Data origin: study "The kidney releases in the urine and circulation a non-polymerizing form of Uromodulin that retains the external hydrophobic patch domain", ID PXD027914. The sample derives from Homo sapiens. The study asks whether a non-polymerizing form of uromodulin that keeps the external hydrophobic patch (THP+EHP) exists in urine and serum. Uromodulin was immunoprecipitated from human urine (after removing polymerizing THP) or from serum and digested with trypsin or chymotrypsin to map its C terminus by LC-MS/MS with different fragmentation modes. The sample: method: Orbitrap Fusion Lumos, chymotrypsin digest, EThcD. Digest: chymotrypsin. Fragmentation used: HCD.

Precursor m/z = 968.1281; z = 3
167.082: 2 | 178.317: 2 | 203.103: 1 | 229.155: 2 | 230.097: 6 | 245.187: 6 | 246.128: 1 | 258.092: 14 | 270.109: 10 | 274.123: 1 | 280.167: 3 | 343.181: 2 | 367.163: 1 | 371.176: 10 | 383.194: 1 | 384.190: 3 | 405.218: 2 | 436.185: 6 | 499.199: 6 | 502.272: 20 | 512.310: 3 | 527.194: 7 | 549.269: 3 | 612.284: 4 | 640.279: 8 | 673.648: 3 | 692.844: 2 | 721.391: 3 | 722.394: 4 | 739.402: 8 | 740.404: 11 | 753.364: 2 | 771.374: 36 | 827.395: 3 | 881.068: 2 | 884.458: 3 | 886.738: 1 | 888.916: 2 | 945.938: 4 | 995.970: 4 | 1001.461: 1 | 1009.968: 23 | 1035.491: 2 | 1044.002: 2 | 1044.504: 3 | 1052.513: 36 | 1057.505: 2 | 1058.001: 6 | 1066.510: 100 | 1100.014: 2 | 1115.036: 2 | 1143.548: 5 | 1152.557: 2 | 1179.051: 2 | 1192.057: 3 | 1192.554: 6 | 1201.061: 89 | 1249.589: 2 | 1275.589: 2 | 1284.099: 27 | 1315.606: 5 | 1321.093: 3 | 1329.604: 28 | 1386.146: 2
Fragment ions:
203.103,b2
230.097,internal-PC(+57.02)-CO
245.187,y2
246.128,internal-C(+57.02)I-CO
258.092,internal-PC(+57.02)
270.109,internal-PGD
274.123,internal-C(+57.02)I
367.163,internal-PGDP
371.176,internal-PC(+57.02)I
383.194,internal-LPGD
405.218,y3
502.272,y4
527.194,internal-PGDPC(+57.02)
640.279,internal-PGDPC(+57.02)I
753.364,y7-H2O
771.374,y7
884.458,y8
888.916,b15^2+
945.938,b16^2+
1001.461,b17-NH3^2+
1009.968,b17^2+
1057.505,b18-H2O^2+
1058.001,b18-NH3^2+
1066.510,b18^2+
1115.036,b19^2+
1143.548,b20^2+
1192.554,b21-NH3^2+
1201.061,b21^2+
1249.589,b22^2+
1321.093,b23-NH3^2+
1329.604,b23^2+
1386.146,b24^2+
Rank 1: TTETSIDREGLREC(+57.02)QNQLPGDPC(+57.02)IL - 99%
Modifications: carbamidomethylation on C14 and carbamidomethylation on C23; Chemical formula: C118H196N36O45S2; Calculated monoisotopic mass: 2901.3597 Da; Intensity explained: 71%; Bonds covered: 11 of 24; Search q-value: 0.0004; Species: Homo sapiens; Observed mass: 2901.362 Da